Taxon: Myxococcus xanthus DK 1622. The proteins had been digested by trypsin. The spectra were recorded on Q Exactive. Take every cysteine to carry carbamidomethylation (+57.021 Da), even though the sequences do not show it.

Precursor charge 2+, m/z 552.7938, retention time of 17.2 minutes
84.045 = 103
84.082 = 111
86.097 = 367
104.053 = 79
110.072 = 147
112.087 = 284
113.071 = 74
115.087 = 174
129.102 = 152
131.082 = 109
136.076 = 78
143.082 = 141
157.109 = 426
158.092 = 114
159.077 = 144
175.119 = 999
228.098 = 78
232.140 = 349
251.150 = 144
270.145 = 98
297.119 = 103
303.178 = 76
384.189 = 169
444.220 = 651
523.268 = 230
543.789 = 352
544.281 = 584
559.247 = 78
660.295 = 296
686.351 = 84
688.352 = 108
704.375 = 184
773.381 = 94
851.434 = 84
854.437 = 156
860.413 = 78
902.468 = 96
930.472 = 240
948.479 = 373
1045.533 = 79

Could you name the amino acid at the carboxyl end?
Arginine (R).

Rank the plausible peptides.
RPYSISPER (prob. 99%)

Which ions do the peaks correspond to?
y1 175.119; parent-NH3++ 544.281; y1-H2O 157.109; y8 948.479; immonium L/I 86.097; parent-H2O++ 543.789; immonium R-NH3 112.087; b8 930.472; b6 704.375; y3-NH3 384.189; y1-NH3 158.092; immonium E-H2O 84.045; y7 851.434; immonium Y 136.076

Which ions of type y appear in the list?
y1, y7 and y8.

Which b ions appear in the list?
b6 and b8.